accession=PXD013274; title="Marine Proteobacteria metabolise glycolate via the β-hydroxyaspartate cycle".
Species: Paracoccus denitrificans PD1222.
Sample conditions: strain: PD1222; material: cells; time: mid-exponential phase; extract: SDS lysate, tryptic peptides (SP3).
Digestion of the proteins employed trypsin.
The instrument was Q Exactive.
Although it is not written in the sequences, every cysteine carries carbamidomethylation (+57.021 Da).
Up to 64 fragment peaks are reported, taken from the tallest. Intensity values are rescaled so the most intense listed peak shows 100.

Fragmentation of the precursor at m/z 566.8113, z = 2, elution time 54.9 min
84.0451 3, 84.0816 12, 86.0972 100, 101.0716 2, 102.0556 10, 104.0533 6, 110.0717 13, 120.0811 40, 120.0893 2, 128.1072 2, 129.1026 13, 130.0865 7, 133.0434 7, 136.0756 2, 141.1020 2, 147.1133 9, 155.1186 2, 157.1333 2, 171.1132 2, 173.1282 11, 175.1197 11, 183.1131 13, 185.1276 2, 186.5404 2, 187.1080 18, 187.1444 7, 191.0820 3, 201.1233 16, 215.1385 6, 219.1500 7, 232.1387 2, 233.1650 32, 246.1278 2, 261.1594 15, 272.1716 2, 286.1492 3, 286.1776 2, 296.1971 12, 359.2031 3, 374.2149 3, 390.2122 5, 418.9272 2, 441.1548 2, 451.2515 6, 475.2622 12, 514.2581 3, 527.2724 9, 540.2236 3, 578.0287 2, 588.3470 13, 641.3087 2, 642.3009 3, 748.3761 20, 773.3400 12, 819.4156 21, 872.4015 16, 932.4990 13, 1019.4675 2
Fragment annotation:
* 175.1197 = y1 +R
* 232.1387 = y2 +G
* 374.2149 = y4 +AA
* 475.2622 = y5 +T
* 588.3470 = y6 +L
* 748.3761 = y7 +C
* 819.4156 = y8 +A
* 932.4990 = y9 +L
* 201.1233 = b2 +VT
* 286.1492 = y3-NH3
* 183.1131 = b2-H2O
* 296.1971 = b3-H2O
* 173.1282 = a2
* 157.1333 = internal-LA-CO
* 185.1276 = internal-LA
* 187.1444 = internal-TL-CO
* 215.1385 = internal-TL
* 286.1776 = internal-TLA
* 86.0972 = Imm-L/I
* 133.0434 = Imm-C(cam)
Best hit: VTLACLTAAGR
Reliability: 99%
Other possibilities: none found
Mods: only the fixed ones; Elemental formula: C47H85N15O15S; Calculated monoisotopic mass: 1131.6070 Da; Precursor mass error: +0.9 ppm; Share of listed intensity explained: 50%; Cleavages seen: 8 of 10; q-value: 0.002; Protein match: 4-hydroxybenzoyl-CoA thioesterase (Pden_0682, A1AZV0); Position in protein: 104-114; Taxon: Paracoccus denitrificans; Measured neutral mass: 1131.608 Da